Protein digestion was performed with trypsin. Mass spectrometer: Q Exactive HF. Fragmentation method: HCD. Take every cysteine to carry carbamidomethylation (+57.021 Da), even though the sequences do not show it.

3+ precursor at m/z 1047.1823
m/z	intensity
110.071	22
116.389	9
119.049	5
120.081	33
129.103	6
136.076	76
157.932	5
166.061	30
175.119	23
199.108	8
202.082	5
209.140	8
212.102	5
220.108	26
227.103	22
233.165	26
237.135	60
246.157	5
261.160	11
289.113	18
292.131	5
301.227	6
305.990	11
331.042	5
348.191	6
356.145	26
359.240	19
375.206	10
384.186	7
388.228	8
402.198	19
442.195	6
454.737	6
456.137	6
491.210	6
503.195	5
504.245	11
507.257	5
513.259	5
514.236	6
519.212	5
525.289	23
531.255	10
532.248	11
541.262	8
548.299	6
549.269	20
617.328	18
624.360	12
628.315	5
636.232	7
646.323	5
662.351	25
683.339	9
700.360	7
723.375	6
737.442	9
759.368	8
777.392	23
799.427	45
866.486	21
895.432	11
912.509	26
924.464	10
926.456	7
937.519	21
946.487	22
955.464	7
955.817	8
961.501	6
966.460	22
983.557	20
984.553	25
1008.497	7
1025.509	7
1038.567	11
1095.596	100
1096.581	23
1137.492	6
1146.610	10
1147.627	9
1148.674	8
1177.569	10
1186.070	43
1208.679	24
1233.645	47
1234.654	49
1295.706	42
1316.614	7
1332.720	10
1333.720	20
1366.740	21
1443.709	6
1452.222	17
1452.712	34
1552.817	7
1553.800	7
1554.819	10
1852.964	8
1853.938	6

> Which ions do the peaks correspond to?
175.119 = y1 +R | 246.157 = y2 +A | 388.228 = y4 +AA | 525.289 = y5 +H | 624.360 = y6 +V | 737.442 = y7 +I | 866.486 = y8 +E | 937.519 = y9 +A | 1038.567 = y10 +T | 1095.596 = y11 +G | 548.299 = y11^2 | 1208.679 = y12 +I | 1295.706 = y13 +S | 1366.740 = y14 +A | 1452.222 = y28^2 | 237.135 = b2 +VH | 777.392 = b7 | 924.464 = b8 +F | 1025.509 = b9 +T | 513.259 = b9^2 | 1316.614 = b11 +YQ | 966.460 = b18^2 | 1443.709 = y28-NH3^2 | 759.368 = b7-H2O | 1008.497 = b9-NH3 | 504.245 = b9-H2O^2 | 209.140 = a2 | 199.108 = int PE-CO | 227.103 = int PE | 292.131 = int YQ | 348.191 = int TVF | 442.195 = int PENT | 541.262 = int PENTV | 110.071 = imm H | 120.081 = imm F | 136.076 = imm Y | 1452.712 = y28^2 iso1

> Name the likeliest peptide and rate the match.
VHPENTVFTYQGDGDLASIGTAEIVHAAAR (prob. 99%)

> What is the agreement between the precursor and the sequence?
Error in ppm: -3.8 (calculated m/z 1047.1863).

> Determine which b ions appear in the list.
b2, b7, b8, b9, b11 and b18.